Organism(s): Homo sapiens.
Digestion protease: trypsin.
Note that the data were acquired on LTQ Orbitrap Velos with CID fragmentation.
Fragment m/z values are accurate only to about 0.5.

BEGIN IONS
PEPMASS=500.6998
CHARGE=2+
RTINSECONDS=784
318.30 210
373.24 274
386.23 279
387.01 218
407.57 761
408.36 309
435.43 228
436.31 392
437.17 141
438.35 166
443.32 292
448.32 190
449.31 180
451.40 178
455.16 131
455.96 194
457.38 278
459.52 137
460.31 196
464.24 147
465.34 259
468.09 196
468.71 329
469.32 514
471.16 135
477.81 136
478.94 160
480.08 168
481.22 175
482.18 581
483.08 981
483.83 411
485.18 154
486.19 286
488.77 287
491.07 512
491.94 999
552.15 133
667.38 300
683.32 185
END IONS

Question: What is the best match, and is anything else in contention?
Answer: DAM(+15.99)M(+15.99)AMNGK
Confidence: 90%
Runners-up: none close

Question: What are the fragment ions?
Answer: y3 at 318.30, y7^2+ at 407.57, y8^2+ at 443.32, b4 at 481.22, p-H2O^2+ at 491.94, b5 at 552.15, y6 at 667.38, b6 at 683.32

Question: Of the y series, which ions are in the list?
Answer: y3, y6, y7 and y8.

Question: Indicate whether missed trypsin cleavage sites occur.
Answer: It has none.